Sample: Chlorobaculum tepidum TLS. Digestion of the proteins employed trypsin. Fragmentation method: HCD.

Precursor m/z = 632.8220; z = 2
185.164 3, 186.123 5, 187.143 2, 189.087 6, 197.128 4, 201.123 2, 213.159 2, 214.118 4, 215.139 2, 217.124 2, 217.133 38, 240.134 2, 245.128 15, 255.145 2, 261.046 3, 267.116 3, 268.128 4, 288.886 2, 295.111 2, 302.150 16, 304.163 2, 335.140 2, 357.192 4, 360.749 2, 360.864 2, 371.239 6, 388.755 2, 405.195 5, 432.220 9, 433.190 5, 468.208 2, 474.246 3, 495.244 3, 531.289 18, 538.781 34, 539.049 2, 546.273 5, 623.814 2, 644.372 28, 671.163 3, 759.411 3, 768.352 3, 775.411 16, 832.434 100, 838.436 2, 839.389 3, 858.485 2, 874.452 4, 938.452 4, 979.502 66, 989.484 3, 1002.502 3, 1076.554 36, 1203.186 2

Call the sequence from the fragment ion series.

Given a precursor m/z of 632.8220 and a charge of 2+, the neutral mass equals 1263.629 Da.

The y ladder begins at 19.018 (water plus a proton) and is read from the C-terminus:
y2 304.163: +285.145 = a gap that could be E + R, or V + W
y3 432.220: +128.057 = Q
y4 531.289: +99.069 = V
y5 644.372: +113.083 = L/I
y6 775.411: +131.039 = M
y7 832.434: +57.023 = G
y8 979.502: +147.068 = F
y9 1076.554: +97.052 = P
End of the y ladder to MH+: 188.08 = a gap that could be S + T

So far the sequence reads [gap 188.08]PFGMLVQ[gap 285.145], with masses in place of the unread parts. I and L are not distinguished.

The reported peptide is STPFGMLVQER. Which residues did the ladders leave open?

The gap of 188.08 is ST, calculated 188.080.
The gap of 285.145 is ER, calculated 285.144.
Whole peptide: calculated 1263.628 Da, measured 1263.629.

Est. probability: 99%
Peak annotations:
internal LV-CO: 185.16
b2: 189.09
internal LV: 213.16
internal PF-CO: 217.13
internal PF: 245.13
b3-H2O: 268.13
internal PFG: 302.15
y2: 304.16
y3: 432.22
internal PFGM: 433.19
y4: 531.29
y9 2+: 538.78
internal PFGML: 546.27
p-H2O 2+: 623.81
y5: 644.37
y6: 775.41
y7: 832.43
y8: 979.50
y9: 1076.55